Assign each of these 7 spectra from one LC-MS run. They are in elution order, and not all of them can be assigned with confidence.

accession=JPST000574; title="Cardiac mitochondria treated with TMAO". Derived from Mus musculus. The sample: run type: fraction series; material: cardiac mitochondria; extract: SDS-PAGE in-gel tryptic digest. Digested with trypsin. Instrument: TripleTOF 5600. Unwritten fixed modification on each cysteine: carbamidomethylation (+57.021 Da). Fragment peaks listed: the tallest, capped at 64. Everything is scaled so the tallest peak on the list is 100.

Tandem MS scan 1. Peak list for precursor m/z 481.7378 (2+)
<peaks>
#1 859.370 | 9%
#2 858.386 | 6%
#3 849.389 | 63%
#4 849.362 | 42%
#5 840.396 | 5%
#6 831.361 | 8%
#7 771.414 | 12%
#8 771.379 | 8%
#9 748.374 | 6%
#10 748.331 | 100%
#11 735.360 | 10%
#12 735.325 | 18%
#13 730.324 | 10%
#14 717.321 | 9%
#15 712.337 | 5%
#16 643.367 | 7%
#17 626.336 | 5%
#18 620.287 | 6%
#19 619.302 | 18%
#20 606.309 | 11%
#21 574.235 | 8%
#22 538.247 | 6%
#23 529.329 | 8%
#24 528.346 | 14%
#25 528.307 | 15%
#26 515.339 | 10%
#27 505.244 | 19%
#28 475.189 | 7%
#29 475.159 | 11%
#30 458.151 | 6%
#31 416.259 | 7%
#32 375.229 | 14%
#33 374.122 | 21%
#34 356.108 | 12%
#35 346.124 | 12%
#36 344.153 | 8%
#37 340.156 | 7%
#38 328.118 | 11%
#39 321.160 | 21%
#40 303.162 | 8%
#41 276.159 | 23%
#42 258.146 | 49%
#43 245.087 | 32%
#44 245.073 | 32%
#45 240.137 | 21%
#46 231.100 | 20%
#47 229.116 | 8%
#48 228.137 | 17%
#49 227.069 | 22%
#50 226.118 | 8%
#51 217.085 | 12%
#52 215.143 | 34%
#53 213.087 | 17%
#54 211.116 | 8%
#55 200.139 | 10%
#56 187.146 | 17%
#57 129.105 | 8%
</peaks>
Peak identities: y2 +EK = 276.159, y3 +V = 375.229, y5 +DE = 619.302, y7 +TE = 849.389, b2 +LT = 215.143, y1-H2O = 129.105, y2-H2O = 258.146, y6-H2O = 730.324, a2 = 187.146, int DEV = 344.153, int EDE = 374.122
Best match: LTEDEVEK - very high
PTMs: none; Elemental formula: C40H67N9O18; Bond coverage: 5 of 7

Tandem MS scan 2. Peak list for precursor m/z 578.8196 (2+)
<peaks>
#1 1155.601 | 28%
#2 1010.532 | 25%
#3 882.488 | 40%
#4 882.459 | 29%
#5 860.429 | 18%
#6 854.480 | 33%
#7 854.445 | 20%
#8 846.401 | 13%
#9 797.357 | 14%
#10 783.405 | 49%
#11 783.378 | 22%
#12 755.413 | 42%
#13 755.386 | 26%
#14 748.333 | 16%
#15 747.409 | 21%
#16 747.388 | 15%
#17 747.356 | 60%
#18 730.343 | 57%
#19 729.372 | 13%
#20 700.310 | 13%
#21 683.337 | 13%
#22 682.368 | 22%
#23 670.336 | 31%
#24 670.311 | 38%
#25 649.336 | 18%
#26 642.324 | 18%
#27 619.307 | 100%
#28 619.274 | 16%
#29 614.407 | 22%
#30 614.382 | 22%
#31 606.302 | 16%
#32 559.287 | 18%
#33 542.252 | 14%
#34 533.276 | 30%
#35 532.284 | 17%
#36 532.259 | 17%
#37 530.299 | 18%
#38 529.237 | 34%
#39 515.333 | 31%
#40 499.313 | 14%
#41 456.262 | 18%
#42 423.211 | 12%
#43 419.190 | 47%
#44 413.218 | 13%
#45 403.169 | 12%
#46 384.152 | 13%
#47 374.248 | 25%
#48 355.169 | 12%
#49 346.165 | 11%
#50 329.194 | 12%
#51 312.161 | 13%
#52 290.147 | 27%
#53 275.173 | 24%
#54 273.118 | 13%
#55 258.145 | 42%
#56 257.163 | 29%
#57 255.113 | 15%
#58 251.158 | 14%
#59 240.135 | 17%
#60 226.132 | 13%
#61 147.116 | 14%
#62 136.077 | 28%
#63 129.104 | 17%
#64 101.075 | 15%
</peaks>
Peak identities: y1 +K = 147.116, y2 +Q = 275.173, y3 +V = 374.248, b3 +[+42.0106]-VDR = 413.218, b4 +E = 542.252, b5 +Q = 670.311, b6 +L = 783.405, b7 +V = 882.459, b8 +Q = 1010.532, y1-H2O = 129.104, y2-H2O = 257.163, y2-NH3 = 258.145, a5 = 642.324, a6 = 755.413, a7 = 854.480
Best match: [+42.0106]-VDREQLVQK - high
PTMs: acetylation on the N-terminus; Elemental formula: C49H85N15O17; Bond coverage: 6 of 8

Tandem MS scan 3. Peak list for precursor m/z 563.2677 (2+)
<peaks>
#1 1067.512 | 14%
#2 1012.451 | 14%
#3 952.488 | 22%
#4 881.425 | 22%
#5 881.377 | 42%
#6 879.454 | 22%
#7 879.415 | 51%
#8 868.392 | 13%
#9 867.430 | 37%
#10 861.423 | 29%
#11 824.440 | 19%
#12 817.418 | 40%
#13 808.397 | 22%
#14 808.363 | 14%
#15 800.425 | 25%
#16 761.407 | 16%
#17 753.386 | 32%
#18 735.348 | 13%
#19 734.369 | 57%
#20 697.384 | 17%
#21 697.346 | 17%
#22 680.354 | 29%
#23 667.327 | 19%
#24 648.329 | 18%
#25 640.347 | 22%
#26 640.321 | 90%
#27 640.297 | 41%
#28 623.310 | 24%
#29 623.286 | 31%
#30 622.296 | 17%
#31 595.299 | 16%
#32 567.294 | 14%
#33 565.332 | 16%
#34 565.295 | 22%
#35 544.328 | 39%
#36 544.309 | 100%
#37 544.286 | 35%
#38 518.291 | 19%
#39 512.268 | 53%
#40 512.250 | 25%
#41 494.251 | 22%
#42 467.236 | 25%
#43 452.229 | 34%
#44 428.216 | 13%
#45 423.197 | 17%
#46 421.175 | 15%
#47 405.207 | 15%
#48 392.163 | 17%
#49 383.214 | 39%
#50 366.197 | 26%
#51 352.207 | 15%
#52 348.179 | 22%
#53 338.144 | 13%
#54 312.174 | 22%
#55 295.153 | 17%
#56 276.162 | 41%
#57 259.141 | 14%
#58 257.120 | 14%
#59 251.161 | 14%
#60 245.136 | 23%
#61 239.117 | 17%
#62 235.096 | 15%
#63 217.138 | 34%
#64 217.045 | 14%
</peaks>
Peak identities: y2 +TR = 276.162, y3 +E = 405.207, y4 +L = 518.291, y6 +SE = 734.369, y8 +MM[+15.9949] = 1012.451, b2 +LM = 245.136, b3 +M[+15.9949] = 392.163, y2-NH3 = 259.141, a2 = 217.138
Best match: LMM[+15.9949]SELETR - high; or LM[+15.9949]MSELETR - very low
Same sequence; the site is what is uncertain.
PTMs: oxidation on M3; Elemental formula: C45H80N12O17S2; Bond coverage: 6 of 8

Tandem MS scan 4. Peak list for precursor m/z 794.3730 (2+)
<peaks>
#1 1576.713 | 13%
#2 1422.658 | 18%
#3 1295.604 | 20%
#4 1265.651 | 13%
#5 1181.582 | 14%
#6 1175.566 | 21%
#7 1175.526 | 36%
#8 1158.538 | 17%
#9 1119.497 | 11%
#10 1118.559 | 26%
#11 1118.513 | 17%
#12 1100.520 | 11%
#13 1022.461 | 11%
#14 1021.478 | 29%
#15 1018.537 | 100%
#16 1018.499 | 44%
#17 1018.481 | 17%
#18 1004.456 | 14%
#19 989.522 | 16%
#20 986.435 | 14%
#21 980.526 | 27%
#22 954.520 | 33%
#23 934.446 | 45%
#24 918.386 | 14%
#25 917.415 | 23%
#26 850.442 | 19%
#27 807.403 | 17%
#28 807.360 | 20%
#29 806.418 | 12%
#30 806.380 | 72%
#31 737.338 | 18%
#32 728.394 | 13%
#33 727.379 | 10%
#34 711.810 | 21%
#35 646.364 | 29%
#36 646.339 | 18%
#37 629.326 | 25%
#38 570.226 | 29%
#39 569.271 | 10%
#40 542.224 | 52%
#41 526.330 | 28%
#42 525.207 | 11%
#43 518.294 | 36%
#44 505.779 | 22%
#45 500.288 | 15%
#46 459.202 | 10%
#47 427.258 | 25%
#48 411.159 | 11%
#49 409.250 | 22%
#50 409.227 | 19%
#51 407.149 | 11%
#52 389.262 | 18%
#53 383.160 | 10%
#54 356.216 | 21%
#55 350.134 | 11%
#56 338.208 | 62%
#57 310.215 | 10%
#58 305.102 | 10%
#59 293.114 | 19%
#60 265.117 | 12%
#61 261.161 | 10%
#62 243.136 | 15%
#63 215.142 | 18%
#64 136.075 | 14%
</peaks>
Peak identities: y6 = 737.338, y7 +L = 850.442, y9 +PA = 1018.537, y10 +Y = 1181.582, y12 +GG = 1295.604, b2 +YE = 293.114, b3 +G = 350.134, b4 +G = 407.149, b5 +Y = 570.226, y9-CH4SO = 954.520, b9-H2O = 934.446, a2 = 265.117, a5 = 542.224, Y immonium = 136.075
Best match: YEGGYPALTEVM[+15.9949]NK - high
PTMs: oxidation on M12; Elemental formula: C70H106N16O24S; Bond coverage: 6 of 13

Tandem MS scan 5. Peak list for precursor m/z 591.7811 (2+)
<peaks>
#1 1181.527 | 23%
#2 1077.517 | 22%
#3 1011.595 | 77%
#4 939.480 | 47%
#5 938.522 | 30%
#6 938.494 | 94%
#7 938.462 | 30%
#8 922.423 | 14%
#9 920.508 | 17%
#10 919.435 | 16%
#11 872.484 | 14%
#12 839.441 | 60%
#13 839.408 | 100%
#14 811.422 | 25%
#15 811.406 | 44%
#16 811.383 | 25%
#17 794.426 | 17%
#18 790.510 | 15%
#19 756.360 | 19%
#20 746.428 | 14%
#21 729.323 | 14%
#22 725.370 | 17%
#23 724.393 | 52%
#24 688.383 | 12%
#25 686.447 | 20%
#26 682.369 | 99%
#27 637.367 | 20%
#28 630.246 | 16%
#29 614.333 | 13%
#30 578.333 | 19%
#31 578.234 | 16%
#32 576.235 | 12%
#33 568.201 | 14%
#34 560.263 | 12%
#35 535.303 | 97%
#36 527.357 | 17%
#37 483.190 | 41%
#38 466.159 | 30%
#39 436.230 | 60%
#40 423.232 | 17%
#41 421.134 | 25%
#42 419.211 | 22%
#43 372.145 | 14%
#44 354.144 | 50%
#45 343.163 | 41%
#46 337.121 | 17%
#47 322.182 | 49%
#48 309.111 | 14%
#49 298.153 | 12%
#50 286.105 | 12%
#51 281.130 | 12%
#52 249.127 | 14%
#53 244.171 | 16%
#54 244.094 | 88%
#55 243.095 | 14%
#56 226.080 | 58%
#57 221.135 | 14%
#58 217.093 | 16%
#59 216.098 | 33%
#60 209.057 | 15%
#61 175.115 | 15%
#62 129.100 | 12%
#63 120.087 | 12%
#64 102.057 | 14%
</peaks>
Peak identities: y2 +FR = 322.182, y3 +N = 436.230, y4 +V = 535.303, y5 +F = 682.369, y6 +E = 811.406, y7 +Q = 939.480, b2 +EN = 244.094, b3 +Q = 372.145, y3-NH3 = 419.211, b2-H2O = 226.080, b3-H2O = 354.144, b4-H2O = 483.190, b5-H2O = 630.246, b6-H2O = 729.323, a1 = 102.057, a2 = 216.098
Best match: ENQEFVNFR - very high
PTMs: none; Elemental formula: C52H75N15O17; Bond coverage: 6 of 8

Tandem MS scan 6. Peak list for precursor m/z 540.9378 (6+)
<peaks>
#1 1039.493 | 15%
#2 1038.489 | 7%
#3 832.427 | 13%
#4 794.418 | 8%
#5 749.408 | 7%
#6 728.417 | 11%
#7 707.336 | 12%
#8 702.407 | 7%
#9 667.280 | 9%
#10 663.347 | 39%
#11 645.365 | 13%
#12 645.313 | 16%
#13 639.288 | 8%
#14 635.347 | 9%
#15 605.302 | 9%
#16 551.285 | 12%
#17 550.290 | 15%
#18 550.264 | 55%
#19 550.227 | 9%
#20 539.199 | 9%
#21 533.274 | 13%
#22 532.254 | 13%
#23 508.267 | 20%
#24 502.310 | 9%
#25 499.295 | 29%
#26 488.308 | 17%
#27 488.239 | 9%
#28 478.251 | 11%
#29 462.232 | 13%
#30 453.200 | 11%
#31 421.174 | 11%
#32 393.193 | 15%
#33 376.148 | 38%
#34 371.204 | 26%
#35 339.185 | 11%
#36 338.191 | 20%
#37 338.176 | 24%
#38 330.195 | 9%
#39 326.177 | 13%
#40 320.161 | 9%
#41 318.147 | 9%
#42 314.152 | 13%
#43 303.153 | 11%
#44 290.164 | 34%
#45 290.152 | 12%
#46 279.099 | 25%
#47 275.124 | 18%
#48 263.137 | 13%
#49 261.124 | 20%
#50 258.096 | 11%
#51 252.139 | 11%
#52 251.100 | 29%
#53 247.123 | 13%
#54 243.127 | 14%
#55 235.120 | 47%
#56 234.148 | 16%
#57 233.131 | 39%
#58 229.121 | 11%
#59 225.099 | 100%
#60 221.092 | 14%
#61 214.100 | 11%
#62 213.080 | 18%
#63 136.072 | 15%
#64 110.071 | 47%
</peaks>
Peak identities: y2 +SK = 234.148, y3 +H = 371.204, y4 +H = 508.267, y6 +QL = 749.408, b2 +HS = 225.099, b5 +LPD = 550.264, b6 +L = 663.347, b8^2 +PY = 462.232, b9 +D = 1038.489, b5-H2O = 532.254, H immonium = 110.071
Best match: HSLPDLPYDYGALEPHINAQIM[+15.9949]QLHHSK - high
PTMs: oxidation on M22; Elemental formula: C145H218N40O43S; Bond coverage: 9 of 27

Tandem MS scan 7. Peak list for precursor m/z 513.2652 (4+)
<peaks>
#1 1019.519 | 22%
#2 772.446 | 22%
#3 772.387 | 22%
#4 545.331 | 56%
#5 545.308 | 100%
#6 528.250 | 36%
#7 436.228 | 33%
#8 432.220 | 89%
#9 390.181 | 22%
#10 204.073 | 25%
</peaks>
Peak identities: y3 +QER = 432.220, y4 +I = 545.308, y6 +NI = 772.446, b7-H2O^2 = 436.228
Best match: RDFKVDQEIM[+15.9949]NIIQER - low